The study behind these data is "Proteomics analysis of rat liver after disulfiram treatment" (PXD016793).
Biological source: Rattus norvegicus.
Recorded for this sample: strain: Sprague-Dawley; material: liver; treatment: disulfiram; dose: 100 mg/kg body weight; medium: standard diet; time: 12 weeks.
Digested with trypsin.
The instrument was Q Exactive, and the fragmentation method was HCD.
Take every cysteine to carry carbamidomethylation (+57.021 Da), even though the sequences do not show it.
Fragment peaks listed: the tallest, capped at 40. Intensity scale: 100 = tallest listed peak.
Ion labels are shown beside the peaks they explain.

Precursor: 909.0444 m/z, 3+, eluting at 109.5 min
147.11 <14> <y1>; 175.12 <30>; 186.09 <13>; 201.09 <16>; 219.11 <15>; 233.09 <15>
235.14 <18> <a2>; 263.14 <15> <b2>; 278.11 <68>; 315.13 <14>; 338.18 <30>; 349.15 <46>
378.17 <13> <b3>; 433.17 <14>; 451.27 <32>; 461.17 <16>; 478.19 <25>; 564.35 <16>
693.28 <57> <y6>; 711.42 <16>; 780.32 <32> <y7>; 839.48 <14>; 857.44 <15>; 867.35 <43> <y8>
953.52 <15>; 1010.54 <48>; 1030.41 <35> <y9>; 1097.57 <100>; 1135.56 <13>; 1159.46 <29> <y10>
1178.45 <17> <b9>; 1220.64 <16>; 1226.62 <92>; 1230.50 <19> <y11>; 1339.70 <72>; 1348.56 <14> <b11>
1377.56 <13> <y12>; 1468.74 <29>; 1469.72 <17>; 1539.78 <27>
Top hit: VYDYYETDEVAFAEYSSPCSSDK
Est. probability: 99%
Elemental formula: C120H165N25O46S
Error: +1.9 ppm
Share of listed intensity explained: 28%
Cleavages seen: 11 of 22
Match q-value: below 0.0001
Precursor neutral mass: 2724.111 Da
Likely interfering peptide: YNAELESGNQFLLYR (2+), giving y1 175.12, b2 278.11, y2 338.18, b3 349.15, y3 451.27, b4 478.19, y4 564.35, y5 711.42, y6 839.48, y7 953.52, y8 1010.54, y9 1097.57, y10 1226.62, y11 1339.70, y12 1468.74, y13 1539.78